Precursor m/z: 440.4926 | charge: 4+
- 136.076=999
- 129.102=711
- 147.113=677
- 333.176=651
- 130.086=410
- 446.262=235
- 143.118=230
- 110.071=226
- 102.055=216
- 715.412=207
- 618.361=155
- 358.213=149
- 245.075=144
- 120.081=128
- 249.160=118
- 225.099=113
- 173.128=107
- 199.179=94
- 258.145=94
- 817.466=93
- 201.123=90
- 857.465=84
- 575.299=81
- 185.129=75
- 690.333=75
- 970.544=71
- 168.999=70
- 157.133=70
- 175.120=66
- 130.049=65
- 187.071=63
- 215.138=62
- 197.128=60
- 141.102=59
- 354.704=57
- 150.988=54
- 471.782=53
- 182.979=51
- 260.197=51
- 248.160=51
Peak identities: 147.11 y1+ +K | 333.18 y3+ +GE | 446.26 y4+ +I | 575.30 y5+ +E | 690.33 y6+ +D | 970.54 b9+ | 129.10 y1-H2O+ | 130.09 y1-NH3+ | 258.15 y2-H2O+ | 102.06 imm(E)
Top candidate: KASKEELLAVDEIGEK
How sure: good, 90%
Calculated monoisotopic mass: 1757.9411 Da; Explained intensity: 46%; Backbone bonds with an ion: 6 of 15; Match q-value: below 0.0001; Protein: DNA ligase (ligA, O31498); Precursor neutral mass: 1757.941 Da; Stretches of unproven order: K1-A9, G14-E15

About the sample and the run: Sample organism: Bacillus subtilis subsp. subtilis str. 168. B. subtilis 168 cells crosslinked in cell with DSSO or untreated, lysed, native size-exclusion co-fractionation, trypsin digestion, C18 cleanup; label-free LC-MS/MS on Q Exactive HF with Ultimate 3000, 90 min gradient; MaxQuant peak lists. Recorded for this sample: strain: 168. Cleavage enzyme: trypsin.